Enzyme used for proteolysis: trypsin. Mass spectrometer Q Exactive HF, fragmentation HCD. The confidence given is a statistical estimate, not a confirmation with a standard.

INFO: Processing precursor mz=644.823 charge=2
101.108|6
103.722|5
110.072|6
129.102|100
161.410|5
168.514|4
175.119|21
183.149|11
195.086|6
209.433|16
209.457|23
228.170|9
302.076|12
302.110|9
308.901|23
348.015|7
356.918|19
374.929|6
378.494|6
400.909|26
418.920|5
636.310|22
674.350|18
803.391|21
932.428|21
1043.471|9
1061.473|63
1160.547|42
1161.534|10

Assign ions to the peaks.
175.119: y1+; 674.350: y5+; 803.391: y6+; 932.428: y7+; 1061.473: y8+; 1160.547: y9+; 228.170: b2+; 1043.471: y8-H2O+; 101.108: a1+; 636.310: p-NH3++

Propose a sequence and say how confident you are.
KVEEEQELER
Certainty: secure

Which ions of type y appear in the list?
y1, y5, y6, y7, y8 and y9.

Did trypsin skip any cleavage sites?
missed=1; after K1.

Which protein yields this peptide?
Plant UBX domain-containing protein 13 (PUX13, Q9C5G7), residues 418 to 427 (other genes whose proteins hold it: 2).

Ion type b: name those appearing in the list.
b2.